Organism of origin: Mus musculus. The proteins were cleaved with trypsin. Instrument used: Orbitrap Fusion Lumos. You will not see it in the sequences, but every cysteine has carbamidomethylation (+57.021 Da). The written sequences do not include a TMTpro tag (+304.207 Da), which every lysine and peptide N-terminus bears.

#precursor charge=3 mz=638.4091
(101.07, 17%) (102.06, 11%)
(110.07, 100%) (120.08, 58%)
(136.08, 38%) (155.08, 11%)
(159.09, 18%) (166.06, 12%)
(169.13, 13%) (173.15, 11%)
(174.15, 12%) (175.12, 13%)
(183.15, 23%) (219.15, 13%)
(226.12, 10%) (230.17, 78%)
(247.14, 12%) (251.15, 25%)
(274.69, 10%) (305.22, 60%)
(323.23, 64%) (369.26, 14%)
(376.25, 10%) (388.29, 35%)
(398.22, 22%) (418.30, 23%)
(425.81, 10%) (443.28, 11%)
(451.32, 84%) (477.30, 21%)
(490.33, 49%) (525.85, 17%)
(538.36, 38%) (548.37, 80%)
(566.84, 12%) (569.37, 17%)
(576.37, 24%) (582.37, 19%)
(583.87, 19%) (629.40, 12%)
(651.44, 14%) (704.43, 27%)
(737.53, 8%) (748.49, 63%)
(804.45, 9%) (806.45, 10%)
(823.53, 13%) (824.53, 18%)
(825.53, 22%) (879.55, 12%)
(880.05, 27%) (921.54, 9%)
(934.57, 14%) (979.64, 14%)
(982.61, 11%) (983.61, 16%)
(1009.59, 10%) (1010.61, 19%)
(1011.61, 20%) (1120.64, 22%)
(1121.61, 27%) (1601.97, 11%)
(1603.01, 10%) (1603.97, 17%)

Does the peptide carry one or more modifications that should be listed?
No modifications to list.

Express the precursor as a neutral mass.
Result 1912.205 Da; calc: (m/z − 1.00728) × 3.

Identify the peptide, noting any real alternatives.
KLEWPLSK (prob. 0.99)

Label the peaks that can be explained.
| m/z | ion |
|---|---|
| 451.32 | y1+ |
| 538.36 | y2+ |
| 651.44 | y3+ |
| 748.49 | y4+ |
| 934.57 | y5+ |
| 737.53 | b1+ |
| 369.26 | b1++ |
| 425.81 | b2++ |
| 979.64 | b3+ |
| 490.33 | b3++ |
| 102.06 | immonium E |
| 159.09 | immonium W |
| 305.22 | tag ion |

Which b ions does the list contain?
b1, b2 and b3.

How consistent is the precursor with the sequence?
Computed m/z 638.4062, giving +4.6 ppm error.